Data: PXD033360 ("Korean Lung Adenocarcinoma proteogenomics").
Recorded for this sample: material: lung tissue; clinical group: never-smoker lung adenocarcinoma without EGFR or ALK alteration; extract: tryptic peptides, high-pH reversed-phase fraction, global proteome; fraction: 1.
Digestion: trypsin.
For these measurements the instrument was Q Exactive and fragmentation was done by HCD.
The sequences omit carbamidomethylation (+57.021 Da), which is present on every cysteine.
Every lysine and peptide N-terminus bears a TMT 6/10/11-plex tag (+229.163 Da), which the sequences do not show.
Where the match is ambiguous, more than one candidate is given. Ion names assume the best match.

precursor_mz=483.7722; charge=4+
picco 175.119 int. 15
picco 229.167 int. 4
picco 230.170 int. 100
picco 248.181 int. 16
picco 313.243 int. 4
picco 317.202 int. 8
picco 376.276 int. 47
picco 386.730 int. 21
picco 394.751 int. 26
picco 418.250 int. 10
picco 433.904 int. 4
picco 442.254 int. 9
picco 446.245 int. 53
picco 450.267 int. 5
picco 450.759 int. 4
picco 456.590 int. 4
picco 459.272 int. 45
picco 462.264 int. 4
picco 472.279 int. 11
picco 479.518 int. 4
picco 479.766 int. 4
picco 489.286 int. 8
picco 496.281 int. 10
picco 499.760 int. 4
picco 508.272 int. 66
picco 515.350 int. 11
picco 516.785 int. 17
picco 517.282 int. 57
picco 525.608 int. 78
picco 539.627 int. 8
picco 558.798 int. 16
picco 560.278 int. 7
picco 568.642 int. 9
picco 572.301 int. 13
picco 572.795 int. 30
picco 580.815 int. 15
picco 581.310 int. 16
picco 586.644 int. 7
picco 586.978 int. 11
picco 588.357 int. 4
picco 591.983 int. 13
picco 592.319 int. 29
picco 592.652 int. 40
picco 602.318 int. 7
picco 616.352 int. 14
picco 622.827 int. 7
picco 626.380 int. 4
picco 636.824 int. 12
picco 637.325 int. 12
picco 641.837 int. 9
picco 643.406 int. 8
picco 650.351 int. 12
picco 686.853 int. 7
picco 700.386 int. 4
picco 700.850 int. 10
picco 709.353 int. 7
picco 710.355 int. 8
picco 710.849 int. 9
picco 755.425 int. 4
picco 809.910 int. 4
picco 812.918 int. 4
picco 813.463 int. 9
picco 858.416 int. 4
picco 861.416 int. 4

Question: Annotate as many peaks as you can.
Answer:
y1	376.276
y4^2	394.751
y5^2	459.272
y6^2	516.785
y7^2	580.815
y10^3	496.281
b1	317.202
b2	446.245
b3	517.282
b4	616.352
b5^2	386.730
b6^2	450.759
b7^2	508.272
b8^2	572.795
b9^2	636.824
b10^2	700.850
y2-17	515.350
y3-17	643.406
y5-18^2	450.267
y7-17^2	572.301
y8-17^2	650.351
b5-17	755.425
b7-17^2	499.760
a2	418.250
a3	489.286
a4	588.357
precursor-17^4	479.518
tag ion	230.170
precursor-17^4 M+1	479.766
b9^2 M+1	637.325

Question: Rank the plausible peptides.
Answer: SEAVRQDEQQRK
Conf.: 0.99

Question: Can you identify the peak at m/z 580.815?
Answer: The ion y7^2 accounts for m/z 580.815: the last 7 residues (QDEQQRK), charge 2+.

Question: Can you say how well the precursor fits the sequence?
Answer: +0.3 ppm, based on a calculated m/z of 483.7720.